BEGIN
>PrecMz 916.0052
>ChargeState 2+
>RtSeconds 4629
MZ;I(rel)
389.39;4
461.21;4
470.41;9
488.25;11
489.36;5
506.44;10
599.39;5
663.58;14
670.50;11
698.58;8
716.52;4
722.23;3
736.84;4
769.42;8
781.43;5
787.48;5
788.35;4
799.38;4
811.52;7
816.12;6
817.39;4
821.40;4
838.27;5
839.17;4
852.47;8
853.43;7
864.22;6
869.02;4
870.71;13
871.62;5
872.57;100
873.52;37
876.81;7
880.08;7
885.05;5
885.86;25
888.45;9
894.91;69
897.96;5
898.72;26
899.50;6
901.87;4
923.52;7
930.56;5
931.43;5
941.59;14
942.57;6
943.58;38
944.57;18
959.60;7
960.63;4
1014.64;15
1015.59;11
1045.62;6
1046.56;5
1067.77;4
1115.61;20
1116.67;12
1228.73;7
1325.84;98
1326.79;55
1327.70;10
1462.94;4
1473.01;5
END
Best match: VTASFPITAAPGETVTLR [confident]
PTMs: none
Theoretical neutral mass: 1829.9887 Da
Error: +3.9 ppm
Intensity explained: 62%
Bonds covered: 9 of 17
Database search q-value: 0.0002
Organism: Myxococcus xanthus
Residues the ladder does not order: V1-T2, A3-S4, P11-V15, T16-R18
Identified fragments: 872.57 y8; 1325.84 y13; 1326.79 y13 M+1; 943.58 y9; 873.52 y8 M+1; 1115.61 y11; 944.57 y9 M+1; 1014.64 y10; 941.59 b10-H2O; 663.58 y13++; 1116.67 y11 M+1; 1015.59 y10 M+1; 488.25 b5-H2O or y4; 506.44 b5; 888.45 b9; 470.41 y4-H2O; 698.58 b7-H2O; 1228.73 y12; 959.60 b10; 942.57 b10-H2O M+1; 816.12 y16++; 1473.01 y14; 389.39 y3; 817.39 b8; 960.63 b10 M+1; 716.52 b7

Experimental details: Source species: Myxococcus xanthus DK 1622. Proteomics of Myxococcus xanthus colony boundaries formed between wild-type DK1622 and the incompatible immunity mutant ΔMXAN_0049 on agar plates. Cells from the boundary zone are compared with cells from non-boundary interaction zones (DK1622 against DK1622 and ΔMXAN_0049 against ΔMXAN_0049), with three biological replicates each. The digestion used trypsin. MS/MS on LTQ Orbitrap Velos, fragmentation by CID. Fragment masses are of low resolution, good to about 0.5 m/z.